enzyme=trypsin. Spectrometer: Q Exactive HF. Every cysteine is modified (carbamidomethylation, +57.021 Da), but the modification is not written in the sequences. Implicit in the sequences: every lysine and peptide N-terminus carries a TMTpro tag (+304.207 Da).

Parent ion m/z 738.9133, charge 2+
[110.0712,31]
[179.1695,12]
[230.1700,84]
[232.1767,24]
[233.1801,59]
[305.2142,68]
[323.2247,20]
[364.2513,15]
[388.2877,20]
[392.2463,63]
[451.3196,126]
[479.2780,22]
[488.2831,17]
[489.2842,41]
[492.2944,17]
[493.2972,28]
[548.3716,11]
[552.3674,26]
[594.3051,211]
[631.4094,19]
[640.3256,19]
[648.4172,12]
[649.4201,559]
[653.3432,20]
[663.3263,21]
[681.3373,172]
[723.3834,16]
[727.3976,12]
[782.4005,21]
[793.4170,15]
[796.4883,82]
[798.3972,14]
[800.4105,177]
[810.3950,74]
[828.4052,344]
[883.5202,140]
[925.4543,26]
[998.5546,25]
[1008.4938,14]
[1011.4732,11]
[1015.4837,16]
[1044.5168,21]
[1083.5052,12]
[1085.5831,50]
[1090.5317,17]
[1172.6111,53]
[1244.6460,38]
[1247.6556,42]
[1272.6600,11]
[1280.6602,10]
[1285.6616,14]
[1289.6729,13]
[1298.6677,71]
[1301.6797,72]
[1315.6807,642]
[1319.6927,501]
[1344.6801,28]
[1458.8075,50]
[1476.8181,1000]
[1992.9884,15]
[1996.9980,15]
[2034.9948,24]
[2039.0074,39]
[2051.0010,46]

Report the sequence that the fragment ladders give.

Precursor (2+) at m/z 738.9133: neutral mass 1475.812 Da.

y series (read from the C-terminus; start 19.018, water plus a proton):
y1 451.3196: +432.3018 = K(+304.21)
y2 552.3674: +101.0478 = T
y3 649.4201: +97.0527 = P
y4 796.4883: +147.0682 = F
y5 883.5202: +87.0319 = S
y6 998.5546: +115.0344 = D
y7 1085.5831: +87.0285 = S
Subtract the last y ion from the whole peptide (MH+): 391.24 = S with the terminal +304.21

b series from the N-terminal end, starting value H+ (1.007):
b1 392.2463: +391.2390 = S with the terminal +304.21
b2 479.2780: +87.0317 = S
b3 594.3051: +115.0271 = D
b4 681.3373: +87.0322 = S
b5 828.4052: +147.0679 = F
b6 925.4543: +97.0491 = P
Difference between MH+ less water and the last b ion: 533.35 = a gap consistent with K(+304.21) + T

The matching peptide is SSDSFPTK; 1475.812 Da is its calculated mass.

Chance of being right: 0.99
Explained peaks:
305.21 cleaved tag
364.25 a(1)
392.25 b(1)
451.32 y(1)
479.28 b(2)
552.37 y(2)
594.31 b(3)
631.41 y(3)-H2O
649.42 y(3)
653.34 a(4)
663.33 b(4)-H2O
681.34 b(4)
796.49 y(4)
800.41 a(5)
810.40 b(5)-H2O
828.41 b(5)
883.52 y(5)
925.45 b(6)
998.55 y(6)
1008.49 b(7)-H2O
1085.58 y(7)
1476.82 p